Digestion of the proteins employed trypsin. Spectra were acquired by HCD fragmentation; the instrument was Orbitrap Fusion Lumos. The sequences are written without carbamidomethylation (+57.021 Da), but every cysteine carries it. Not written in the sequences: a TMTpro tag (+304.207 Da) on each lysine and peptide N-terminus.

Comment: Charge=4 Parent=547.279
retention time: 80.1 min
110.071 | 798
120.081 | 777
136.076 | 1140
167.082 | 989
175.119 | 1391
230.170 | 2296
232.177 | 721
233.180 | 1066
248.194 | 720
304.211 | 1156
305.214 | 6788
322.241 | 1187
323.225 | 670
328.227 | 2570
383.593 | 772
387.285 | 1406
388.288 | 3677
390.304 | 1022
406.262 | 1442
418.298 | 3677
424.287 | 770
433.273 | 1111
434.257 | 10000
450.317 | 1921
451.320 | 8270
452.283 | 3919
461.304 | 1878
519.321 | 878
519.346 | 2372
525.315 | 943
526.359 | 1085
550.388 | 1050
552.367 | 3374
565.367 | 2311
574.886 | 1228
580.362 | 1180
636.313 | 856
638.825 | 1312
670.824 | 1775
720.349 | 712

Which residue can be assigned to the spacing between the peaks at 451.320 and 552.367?
Taking the difference yields 101.047, in agreement with threonine (T), residue mass 101.048.

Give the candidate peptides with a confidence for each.
FLM(+15.99)ECRNS(+79.97)PVTK
Probability correct: 0.99
Other candidates: nothing close

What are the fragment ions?
y1 451.320; y2 552.367; b1 452.283; b2 565.367; b7²⁺ 636.313; b8-H3PO4²⁺ 670.824; a1 424.287; imm F 120.081; tag ion 305.214

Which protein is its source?
Eukaryotic translation initiation factor 4E-binding protein 1 (EIF4EBP1, Q13541), residues 58 to 69.